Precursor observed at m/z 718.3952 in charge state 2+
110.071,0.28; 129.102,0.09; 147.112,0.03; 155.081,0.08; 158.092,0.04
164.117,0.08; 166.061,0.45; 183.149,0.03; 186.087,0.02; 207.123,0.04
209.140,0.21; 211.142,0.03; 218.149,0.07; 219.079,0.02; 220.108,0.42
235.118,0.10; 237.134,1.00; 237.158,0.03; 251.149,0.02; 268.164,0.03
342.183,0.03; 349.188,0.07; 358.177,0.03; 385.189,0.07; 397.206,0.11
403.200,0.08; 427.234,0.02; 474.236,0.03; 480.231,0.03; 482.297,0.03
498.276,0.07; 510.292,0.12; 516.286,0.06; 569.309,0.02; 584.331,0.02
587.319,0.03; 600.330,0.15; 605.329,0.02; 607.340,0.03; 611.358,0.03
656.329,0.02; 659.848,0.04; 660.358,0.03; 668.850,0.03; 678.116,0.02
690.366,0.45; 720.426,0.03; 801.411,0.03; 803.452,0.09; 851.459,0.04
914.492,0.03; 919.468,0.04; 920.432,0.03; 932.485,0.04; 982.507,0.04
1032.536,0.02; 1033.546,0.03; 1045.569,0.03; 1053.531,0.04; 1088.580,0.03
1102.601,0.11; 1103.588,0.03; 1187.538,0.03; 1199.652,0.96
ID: VHPGLELPLMMAK
ID confidence: firm, 99%
Modified residues: none
Calculated monoisotopic mass: 1434.7727 Da
Mass error: +2.2 ppm
Explained intensity: 68%
Cleavages seen: 11 of 12
Protein: Phosphoribosyl pyrophosphate synthase-associated protein 1 (PRPSAP1, Q14558)
Species: Homo sapiens
Neutral mass: 1434.776 Da
Ions assigned:
110.071,0.28 [H immonium]; 129.102,0.09 [y1-H2O]; 147.112,0.03 [y1]; 155.081,0.08 [int(PG)]; 158.092,0.04 [unassigned]
164.117,0.08 [unassigned]; 166.061,0.45 [unassigned]; 183.149,0.03 [int(LP-CO)]; 186.087,0.02 [unassigned]; 207.123,0.04 [int(HP-CO)]
209.140,0.21 [a2]; 211.142,0.03 [int(LP)]; 218.149,0.07 [y2]; 219.079,0.02 [unassigned]; 220.108,0.42 [unassigned]
235.118,0.10 [int(HP)]; 237.134,1.00 [b2]; 237.158,0.03 [unassigned]; 251.149,0.02 [unassigned]; 268.164,0.03 [int(PGL)]
342.183,0.03 [int(PLM)]; 349.188,0.07 [y3]; 358.177,0.03 [unassigned]; 385.189,0.07 [unassigned]; 397.206,0.11 [int(PGLE)]
403.200,0.08 [unassigned]; 427.234,0.02 [unassigned]; 474.236,0.03 [unassigned]; 480.231,0.03 [y4]; 482.297,0.03 [unassigned]
498.276,0.07 [unassigned]; 510.292,0.12 [int(PGLEL)]; 516.286,0.06 [unassigned]; 569.309,0.02 [unassigned]; 584.331,0.02 [unassigned]
587.319,0.03 [unassigned]; 600.330,0.15 [y11 2+]; 605.329,0.02 [unassigned]; 607.340,0.03 [int(PGLELP)]; 611.358,0.03 [unassigned]
656.329,0.02 [unassigned]; 659.848,0.04 [y12-H2O 2+]; 660.358,0.03 [unassigned]; 668.850,0.03 [y12 2+]; 678.116,0.02 [unassigned]
690.366,0.45 [y6]; 720.426,0.03 [unassigned]; 801.411,0.03 [unassigned]; 803.452,0.09 [y7]; 851.459,0.04 [unassigned]
914.492,0.03 [y8-H2O]; 919.468,0.04 [unassigned]; 920.432,0.03 [unassigned]; 932.485,0.04 [y8]; 982.507,0.04 [unassigned]
1032.536,0.02 [unassigned]; 1033.546,0.03 [unassigned]; 1045.569,0.03 [y9]; 1053.531,0.04 [unassigned]; 1088.580,0.03 [unassigned]
1102.601,0.11 [y10]; 1103.588,0.03 [unassigned]; 1187.538,0.03 [unassigned]; 1199.652,0.96 [y11]

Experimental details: The biological source of the sample is Homo sapiens. The method of fragmentation was HCD.